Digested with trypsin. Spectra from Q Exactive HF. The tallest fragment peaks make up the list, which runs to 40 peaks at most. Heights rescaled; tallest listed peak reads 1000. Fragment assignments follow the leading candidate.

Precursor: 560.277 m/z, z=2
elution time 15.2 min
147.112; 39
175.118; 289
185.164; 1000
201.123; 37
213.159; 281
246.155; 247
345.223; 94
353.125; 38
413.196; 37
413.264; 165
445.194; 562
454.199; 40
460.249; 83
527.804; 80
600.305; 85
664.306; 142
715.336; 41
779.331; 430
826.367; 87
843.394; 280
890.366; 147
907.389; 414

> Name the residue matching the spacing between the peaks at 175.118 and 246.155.
The difference is 71.037, which corresponds to alanine (A), residue mass 71.037.

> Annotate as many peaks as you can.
[(175.118, "y1 +R"), (246.155, "y2 +A"), (345.223, "y3 +V"), (460.249, "y4 +D"), (664.306, "y6 +GM[Oxidation]"), (779.331, "y7 +D"), (907.389, "y8 +Q"), (454.199, "y8++"), (213.159, "b2 +LV"), (600.305, "y6-CH4SO"), (715.336, "y7-CH4SO"), (843.394, "y8-CH4SO"), (890.366, "y8-NH3"), (445.194, "y8-H2O++"), (185.164, "a2")]

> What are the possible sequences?
LVQDGM[Oxidation]DVAR [99%]

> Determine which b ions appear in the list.
b2.

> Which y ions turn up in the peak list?
y1, y2, y3, y4, y6, y7 and y8.